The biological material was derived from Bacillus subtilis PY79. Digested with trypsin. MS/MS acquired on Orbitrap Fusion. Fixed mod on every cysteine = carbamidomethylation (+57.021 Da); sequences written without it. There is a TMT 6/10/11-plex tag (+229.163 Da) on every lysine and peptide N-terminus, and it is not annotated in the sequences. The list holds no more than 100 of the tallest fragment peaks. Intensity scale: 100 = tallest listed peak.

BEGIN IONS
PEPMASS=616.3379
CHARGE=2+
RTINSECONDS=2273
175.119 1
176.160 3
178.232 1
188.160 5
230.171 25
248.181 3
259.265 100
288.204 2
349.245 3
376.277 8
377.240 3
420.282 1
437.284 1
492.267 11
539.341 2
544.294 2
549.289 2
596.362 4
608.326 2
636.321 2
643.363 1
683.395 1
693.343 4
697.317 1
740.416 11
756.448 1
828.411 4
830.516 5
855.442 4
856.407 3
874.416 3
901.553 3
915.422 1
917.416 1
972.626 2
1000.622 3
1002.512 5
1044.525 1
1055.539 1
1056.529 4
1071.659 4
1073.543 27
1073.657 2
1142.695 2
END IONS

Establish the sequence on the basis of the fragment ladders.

The precursor m/z of 616.3379 at charge 2+ translates to a neutral mass of 1230.661 Da.

y series, read from the C-terminus, beginning at water plus a proton (19.018):
y1 376.277: +357.259 = K(+229.16)
y2 539.341: +163.064 = Y
y3 596.362: +57.021 = G
y4 683.395: +87.033 = S
y5 740.416: +57.021 = G
y6 855.442: +115.026 = D
Last y -> MH+ (whole peptide): 376.23 = F with the terminal +229.16

Series: b; read from: N-terminus; start: a proton (1.007):
b1 377.240: +376.233 = F with the terminal +229.16
b2 492.267: +115.027 = D
b3 549.289: +57.022 = G
b4 636.321: +87.032 = S
b5 693.343: +57.022 = G
b6 856.407: +163.064 = Y
Difference between MH+ less water and the last b ion: 357.25 = K(+229.16)

Record: peptide FDGSGYK, matched; mass 1230.665 Da, calculated.

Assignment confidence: almost certain
Ion assignments: tag ion = 230.17 | y5 = 740.42 | b2 = 492.27 | y1 = 376.28 | y6 = 855.44 | a6 = 828.41 | y3 = 596.36 | b5 = 693.34 | b6 = 856.41 | a1 = 349.25 | b1 = 377.24 | b4 = 636.32 | a4 = 608.33 | y2 = 539.34 | b3 = 549.29 | y4 = 683.40